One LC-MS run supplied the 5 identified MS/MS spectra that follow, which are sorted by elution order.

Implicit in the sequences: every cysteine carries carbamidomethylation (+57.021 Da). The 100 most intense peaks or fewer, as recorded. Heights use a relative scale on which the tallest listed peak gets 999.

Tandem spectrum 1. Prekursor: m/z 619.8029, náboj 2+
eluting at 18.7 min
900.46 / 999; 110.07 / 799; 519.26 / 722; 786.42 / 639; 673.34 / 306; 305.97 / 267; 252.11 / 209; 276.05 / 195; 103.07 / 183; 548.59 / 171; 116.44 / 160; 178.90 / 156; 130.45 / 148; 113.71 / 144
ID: NSHNLNQQQR
Confidence in the match: 90%
Peak labels:
900.46	y7
110.07	Imm-H
519.26	y8++
786.42	y6
673.34	y5

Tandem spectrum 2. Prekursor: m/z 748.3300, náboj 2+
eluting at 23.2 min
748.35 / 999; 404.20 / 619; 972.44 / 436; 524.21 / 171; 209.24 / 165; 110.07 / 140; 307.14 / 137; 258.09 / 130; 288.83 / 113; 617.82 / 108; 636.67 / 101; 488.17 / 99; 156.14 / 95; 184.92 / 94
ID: EAEGHPDVEQPCK
Confidence in the match: 90%
Peak labels:
404.20	y3
972.44	y8
524.21	b5
110.07	Imm-H
307.14	y2
258.09	internal PC

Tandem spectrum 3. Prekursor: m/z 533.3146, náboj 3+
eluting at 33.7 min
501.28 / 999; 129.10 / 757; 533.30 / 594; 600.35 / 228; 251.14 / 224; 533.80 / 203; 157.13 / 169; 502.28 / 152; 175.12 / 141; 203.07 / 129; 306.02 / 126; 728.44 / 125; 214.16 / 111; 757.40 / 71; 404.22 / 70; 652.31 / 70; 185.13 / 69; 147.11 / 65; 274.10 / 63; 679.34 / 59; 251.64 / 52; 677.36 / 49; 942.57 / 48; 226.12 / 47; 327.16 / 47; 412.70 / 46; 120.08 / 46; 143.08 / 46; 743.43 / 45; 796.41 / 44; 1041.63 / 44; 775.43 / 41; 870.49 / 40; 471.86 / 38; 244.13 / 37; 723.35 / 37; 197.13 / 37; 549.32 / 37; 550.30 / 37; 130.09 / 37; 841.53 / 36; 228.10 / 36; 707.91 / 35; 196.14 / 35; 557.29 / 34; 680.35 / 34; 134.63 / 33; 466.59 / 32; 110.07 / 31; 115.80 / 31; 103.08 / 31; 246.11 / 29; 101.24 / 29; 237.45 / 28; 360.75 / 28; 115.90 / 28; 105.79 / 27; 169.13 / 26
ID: IADKEVTIKVPAGTR
Confidence in the match: 99%
Peak labels:
501.28	y5
600.35	y6
251.14	y5++
157.13	a2
502.28	y5 M+1
175.12	y1
728.44	y7
757.40	b7
404.22	y4
185.13	b2
251.64	y5++ M+1
942.57	y9
226.12	internal PAG
327.16	internal PAGT
1041.63	y10
870.49	b8
244.13	internal DK
197.13	internal VP
549.32	b10++
841.53	y8
557.29	b5
169.13	internal VP-CO

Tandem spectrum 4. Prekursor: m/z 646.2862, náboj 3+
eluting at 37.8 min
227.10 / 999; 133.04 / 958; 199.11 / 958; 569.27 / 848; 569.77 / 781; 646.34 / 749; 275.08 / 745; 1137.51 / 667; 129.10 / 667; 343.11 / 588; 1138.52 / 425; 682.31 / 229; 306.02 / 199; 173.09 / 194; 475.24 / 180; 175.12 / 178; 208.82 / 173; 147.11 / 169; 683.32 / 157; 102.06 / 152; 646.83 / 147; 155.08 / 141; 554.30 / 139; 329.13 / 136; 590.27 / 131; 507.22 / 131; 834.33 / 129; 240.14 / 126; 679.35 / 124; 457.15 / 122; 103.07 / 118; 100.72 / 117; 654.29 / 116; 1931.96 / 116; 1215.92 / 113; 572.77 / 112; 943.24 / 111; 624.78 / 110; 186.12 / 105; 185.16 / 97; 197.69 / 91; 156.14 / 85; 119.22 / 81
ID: EACNVPEPEEKFNMDK
Confidence in the match: 90%
Peak labels:
133.04	Imm-C(cam)
569.27	y9++
569.77	y9++ M+1
1137.51	y9
129.10	y1-H2O
343.11	b3-H2O
1138.52	y9 M+1
682.31	y11++
173.09	a2
147.11	y1
102.06	a1
507.22	y4
457.15	b4-H2O
654.29	y5
624.78	y10-H2O++

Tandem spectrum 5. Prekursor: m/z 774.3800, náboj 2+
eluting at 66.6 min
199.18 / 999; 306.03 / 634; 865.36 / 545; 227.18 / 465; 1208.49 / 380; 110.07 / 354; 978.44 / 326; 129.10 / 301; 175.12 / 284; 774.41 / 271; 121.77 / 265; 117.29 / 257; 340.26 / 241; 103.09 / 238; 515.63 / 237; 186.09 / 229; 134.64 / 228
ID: LLLDDLGMNSWDR
Confidence in the match: 90%
Peak labels:
199.18	a2
865.36	y7
227.18	b2
1208.49	y10
978.44	y8
175.12	y1
340.26	b3

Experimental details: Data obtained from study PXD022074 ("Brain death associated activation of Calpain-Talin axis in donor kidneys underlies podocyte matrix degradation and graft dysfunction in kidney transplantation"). Organism of origin: Homo sapiens. Recorded for this sample: run type: fraction series; material: kidney cortex biopsy, pooled; fraction: gel slice 05. The enzyme used for digestion was trypsin. Source instrument: Q Exactive HF.